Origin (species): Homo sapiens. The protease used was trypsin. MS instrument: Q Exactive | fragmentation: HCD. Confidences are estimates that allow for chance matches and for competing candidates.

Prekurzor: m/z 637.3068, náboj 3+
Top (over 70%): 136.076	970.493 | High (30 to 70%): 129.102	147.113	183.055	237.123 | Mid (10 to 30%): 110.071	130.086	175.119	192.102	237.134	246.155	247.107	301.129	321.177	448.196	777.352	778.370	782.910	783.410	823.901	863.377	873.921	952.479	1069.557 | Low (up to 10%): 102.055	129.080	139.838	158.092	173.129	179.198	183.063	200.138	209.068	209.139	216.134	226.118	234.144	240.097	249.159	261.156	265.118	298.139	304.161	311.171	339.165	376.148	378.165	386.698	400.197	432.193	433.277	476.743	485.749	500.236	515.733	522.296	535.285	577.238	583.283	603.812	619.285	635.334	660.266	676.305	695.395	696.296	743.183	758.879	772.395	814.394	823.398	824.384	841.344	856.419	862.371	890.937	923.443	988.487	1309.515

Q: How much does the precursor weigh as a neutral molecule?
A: 1908.899 Da, obtained as 3 × (m/z − 1.00728).

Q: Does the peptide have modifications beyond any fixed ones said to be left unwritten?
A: No, none.

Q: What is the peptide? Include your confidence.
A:
  YTEFYHVPTHSDASKK | 98%

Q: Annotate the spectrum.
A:
  102.055 immonium E
  110.071 immonium H
  129.102 y1-H2O+
  130.086 y1-NH3+
  136.076 immonium Y
  147.113 y1+
  209.139 int HV-CO
  216.134 int SK
  237.123 a2+
  237.134 int HV
  247.107 b2-H2O+
  265.118 b2+
  301.129 int YH
  376.148 b3-H2O+
  378.165 int TEF
  386.698 y7++
  400.197 int YHV
  433.277 y4+
  448.196 int FYH
  476.743 y9-H2O++
  485.749 y9++
  535.285 y10++
  577.238 int EFYH
  603.812 y11++
  635.334 y6+
  758.879 y13++
  772.395 y7+
  814.394 y14-H2O++
  823.398 y14++
  841.344 b6+
  856.419 y8-NH3+
  873.921 y15++
  952.479 y9-H2O+
  970.493 y9+
  1069.557 y10+

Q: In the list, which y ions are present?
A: y1, y4, y6, y7, y9, y10, y11, y13, y14 and y15.

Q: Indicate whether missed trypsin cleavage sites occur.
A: The count is 1, after K15.

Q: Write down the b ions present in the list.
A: b2 and b6.